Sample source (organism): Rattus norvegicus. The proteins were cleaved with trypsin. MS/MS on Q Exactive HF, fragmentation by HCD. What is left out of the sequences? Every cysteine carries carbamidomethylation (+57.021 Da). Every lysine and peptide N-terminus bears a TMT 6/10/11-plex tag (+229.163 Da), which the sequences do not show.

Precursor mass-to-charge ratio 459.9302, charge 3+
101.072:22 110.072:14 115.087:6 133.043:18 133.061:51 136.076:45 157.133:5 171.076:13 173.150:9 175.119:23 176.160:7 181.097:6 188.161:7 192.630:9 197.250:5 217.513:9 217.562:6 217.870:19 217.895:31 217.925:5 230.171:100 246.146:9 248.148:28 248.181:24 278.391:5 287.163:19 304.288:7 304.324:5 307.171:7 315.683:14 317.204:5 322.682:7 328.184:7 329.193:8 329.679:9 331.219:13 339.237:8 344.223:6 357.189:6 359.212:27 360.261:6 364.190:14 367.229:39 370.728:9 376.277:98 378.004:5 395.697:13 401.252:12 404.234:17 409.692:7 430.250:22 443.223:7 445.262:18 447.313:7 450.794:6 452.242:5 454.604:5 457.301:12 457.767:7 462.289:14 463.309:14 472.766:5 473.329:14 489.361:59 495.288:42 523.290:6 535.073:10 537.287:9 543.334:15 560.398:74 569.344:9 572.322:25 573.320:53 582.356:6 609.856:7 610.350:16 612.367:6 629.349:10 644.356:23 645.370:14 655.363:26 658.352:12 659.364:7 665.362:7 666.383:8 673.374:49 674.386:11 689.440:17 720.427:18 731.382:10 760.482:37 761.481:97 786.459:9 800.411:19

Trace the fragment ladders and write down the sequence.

Precursor: m/z 459.9302; charge: 3+; neutral mass: 1376.769 Da.

Take water plus a proton (19.018) as the start and read the y series from the C-terminus:
y1 376.277: +357.259 = K(+229.16)
y2 489.361: +113.084 = L/I
y3 560.398: +71.037 = A
y4 720.427: +160.029 = C(+57.02)
Mass difference, last y ion to MH+: 657.35 = a gap, left open

Here is the b series, read from the N-terminus and starting from a proton (1.007):
b1 367.229: +366.222 = H with the terminal +229.16
b2 495.288: +128.059 = Q
b3 658.352: +163.064 = Y

The peptide assignment is HQYCALK, for which the calculated mass is 1376.764 Da. Telling L from I takes more than these masses.

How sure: 99%
Fragment ions:
- 101.072: imm Q
- 110.072: imm H
- 133.043: imm C(cam)
- 136.076: imm Y
- 230.171: intact tag
- 248.148: b2++
- 329.679: b3++
- 339.237: a1
- 367.229: b1
- 376.277: y1
- 409.692: b4++
- 489.361: y2
- 495.288: b2
- 560.398: y3
- 658.352: b3
- 720.427: y4